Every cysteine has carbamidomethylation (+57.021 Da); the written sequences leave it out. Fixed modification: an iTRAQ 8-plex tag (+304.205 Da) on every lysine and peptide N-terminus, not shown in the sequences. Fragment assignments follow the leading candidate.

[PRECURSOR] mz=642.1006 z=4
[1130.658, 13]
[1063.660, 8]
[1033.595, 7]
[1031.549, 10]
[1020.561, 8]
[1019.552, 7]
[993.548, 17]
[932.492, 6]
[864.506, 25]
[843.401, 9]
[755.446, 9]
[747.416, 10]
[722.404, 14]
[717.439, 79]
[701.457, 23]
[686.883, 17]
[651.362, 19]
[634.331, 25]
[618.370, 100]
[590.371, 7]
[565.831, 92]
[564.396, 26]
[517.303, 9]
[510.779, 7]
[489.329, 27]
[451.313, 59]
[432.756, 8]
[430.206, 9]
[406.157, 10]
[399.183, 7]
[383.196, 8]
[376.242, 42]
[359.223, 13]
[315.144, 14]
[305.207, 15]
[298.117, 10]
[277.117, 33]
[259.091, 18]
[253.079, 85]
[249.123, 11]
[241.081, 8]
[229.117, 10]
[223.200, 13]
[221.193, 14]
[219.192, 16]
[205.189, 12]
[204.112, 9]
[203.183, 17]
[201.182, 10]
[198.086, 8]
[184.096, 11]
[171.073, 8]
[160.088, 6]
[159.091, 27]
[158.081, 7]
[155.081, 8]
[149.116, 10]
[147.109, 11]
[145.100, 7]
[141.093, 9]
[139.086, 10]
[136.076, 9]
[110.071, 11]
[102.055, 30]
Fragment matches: 451.313 y(1), 564.396 y(2), 701.457 y(3), 1033.595 y(6), 517.303 y(6)^2, 1130.658 y(7), 565.831 y(7)^2, 651.362 y(9)^2, 686.883 y(10)^2, 722.404 y(11)^2, 376.242 b(1), 489.329 b(2), 618.370 b(3), 717.439 b(4), 864.506 b(5), 993.548 b(6), 590.371 a(3), 155.081 int(PG), 229.117 int(EV), 241.081 int(EE-18), 249.123 int(FE-28), 259.091 int(EE), 277.117 int(FE), 406.157 int(FEE), 430.206 int(PGFQ), 102.055 imm(E), 110.071 imm(H)
Match: AIEVFEEAAGNPGFQHLK [99%]
Modified residues: only the fixed ones | Calculated mass: 2564.3848 Da | Bond coverage: 14 of 17 | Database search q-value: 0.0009 | Neutral mass: 2564.373 Da

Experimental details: The sample was taken from Penaeus vannamei. Proteins were digested with trypsin. MS/MS acquired on Q Exactive HF.